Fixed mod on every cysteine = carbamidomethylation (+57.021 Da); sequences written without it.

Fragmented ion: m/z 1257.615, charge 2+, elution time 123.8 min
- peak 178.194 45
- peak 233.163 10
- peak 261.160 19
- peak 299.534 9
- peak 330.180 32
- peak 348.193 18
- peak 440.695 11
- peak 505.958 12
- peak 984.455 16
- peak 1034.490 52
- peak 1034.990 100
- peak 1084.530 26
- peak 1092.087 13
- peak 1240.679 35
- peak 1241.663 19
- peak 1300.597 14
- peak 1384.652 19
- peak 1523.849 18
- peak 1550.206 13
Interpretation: IFSVPPTEETLSEPNFYDTISK
How sure: about even
Precursor neutral mass: 2513.215 Da
Fragment assignments: [(1084.530, "y9"), (1300.597, "y11"), (1034.490, "y18++"), (261.160, "b2"), (348.193, "b3"), (330.180, "b3-H2O"), (233.163, "a2"), (1034.990, "y18++ isotope")]

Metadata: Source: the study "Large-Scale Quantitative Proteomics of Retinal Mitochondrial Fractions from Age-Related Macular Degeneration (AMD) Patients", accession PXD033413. The sample material stems from Homo sapiens. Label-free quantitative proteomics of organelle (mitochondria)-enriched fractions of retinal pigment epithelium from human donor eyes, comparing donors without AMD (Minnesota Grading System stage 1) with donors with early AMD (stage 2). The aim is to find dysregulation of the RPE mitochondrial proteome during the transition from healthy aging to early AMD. Sample details: material: retinal pigment epithelium, organelle-enriched fraction; clinical group: early AMD (Minnesota Grading System stage 2). Proteins were proteolysed with trypsin. Instrument for these spectra: Orbitrap Fusion Lumos.